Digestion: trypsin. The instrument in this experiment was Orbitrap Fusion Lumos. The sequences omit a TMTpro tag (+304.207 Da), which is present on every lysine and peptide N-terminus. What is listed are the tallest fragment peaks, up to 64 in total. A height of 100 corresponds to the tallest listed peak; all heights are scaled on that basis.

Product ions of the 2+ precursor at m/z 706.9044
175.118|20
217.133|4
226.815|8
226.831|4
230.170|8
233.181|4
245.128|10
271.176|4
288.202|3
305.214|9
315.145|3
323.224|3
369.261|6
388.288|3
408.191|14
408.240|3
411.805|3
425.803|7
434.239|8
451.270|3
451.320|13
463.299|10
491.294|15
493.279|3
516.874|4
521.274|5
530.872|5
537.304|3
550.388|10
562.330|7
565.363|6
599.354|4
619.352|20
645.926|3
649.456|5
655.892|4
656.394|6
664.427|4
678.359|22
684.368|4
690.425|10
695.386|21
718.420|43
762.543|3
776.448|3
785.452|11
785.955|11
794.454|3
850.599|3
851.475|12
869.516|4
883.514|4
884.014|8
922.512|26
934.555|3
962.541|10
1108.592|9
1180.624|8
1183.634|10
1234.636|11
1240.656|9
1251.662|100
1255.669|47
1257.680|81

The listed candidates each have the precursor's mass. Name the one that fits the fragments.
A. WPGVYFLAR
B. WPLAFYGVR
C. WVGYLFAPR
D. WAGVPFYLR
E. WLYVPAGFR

Best fit: D
Looking at matched b and y ions, we get 3 for A, 3 for B, 3 for C, 12 for D and 3 for E.

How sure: 99%
Fragment matches: 175.12 y1, 271.18 y2-NH3, 288.20 y2, 305.21 whole tag, 408.19 internal-PFY, 434.24 y3-NH3, 451.27 y3, 463.30 a1, 491.29 b1, 521.27 internal-PFYL, 562.33 b2, 619.35 b3, 678.36 y5-NH3, 690.43 a4, 695.39 y5, 718.42 b4, 794.45 y6, 851.48 y7, 922.51 y8, 962.54 b6